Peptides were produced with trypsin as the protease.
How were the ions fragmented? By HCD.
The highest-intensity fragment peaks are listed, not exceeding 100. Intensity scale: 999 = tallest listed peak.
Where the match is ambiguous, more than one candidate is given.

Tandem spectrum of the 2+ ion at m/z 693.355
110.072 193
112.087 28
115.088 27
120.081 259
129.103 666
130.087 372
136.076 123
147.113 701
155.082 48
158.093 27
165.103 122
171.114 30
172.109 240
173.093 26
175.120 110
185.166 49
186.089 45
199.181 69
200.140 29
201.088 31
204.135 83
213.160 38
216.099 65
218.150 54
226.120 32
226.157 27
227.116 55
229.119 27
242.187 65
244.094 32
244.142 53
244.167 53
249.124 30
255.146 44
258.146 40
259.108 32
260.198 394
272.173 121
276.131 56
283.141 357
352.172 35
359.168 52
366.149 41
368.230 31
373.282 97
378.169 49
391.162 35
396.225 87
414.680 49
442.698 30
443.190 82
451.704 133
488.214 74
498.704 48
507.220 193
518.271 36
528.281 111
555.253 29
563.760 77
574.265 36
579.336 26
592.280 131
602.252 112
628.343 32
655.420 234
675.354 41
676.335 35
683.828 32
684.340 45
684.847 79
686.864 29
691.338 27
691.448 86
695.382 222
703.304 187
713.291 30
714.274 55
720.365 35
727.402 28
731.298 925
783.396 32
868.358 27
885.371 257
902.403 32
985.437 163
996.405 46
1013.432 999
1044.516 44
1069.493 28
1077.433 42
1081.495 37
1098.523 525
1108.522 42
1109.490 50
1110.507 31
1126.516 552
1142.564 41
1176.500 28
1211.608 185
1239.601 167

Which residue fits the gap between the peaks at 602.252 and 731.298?
Gap: 129.046 | Match: glutamate (E) | Residue mass: 129.043

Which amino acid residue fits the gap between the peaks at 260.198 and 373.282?
The match is leucine or isoleucine (L/I): gap 113.084, residue mass 113.084.

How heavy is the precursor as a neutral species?
1384.695 Da = 2 × (m/z − 1.00728).

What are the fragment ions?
{"147.113": "y1", "260.198": "y2", "373.282": "y3", "655.420": "y6", "1142.564": "y10", "244.142": "b2", "359.168": "b3", "488.214": "b4", "602.252": "b5", "731.298": "b6", "366.149": "b6^2", "414.680": "b7^2", "885.371": "b8", "443.190": "b8^2", "1013.432": "b9", "507.220": "b9^2", "1126.516": "b10", "563.760": "b10^2", "1239.601": "b11", "129.103": "y1-H2O", "130.087": "y1-NH3", "242.187": "y2-H2O", "227.116": "b2-NH3", "713.291": "b6-H2O", "714.274": "b6-NH3", "996.405": "b9-NH3", "498.704": "b9-NH3^2", "1109.490": "b10-NH3", "555.253": "b10-NH3^2", "703.304": "a6", "985.437": "a9", "1098.523": "a10", "1211.608": "a11", "684.847": "p-NH3^2", "155.082": "int(PG)", "158.093": "int(GQ-CO)", "186.089": "int(GQ)", "216.099": "int(EN-CO)", "244.094": "int(EN)", "283.141": "int(PGQ)", "396.225": "int(PGQI)", "112.087": "R-NH3 immonium"}

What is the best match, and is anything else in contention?
SRDENEPGQIIK
Estimated confidence: firm, 99%

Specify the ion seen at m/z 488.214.
Peak m/z 488.214 -> b4: the first 4 residues (SRDE), charge 1+.

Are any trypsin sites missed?
The missed-cleavage count is 1, with no cut after R2.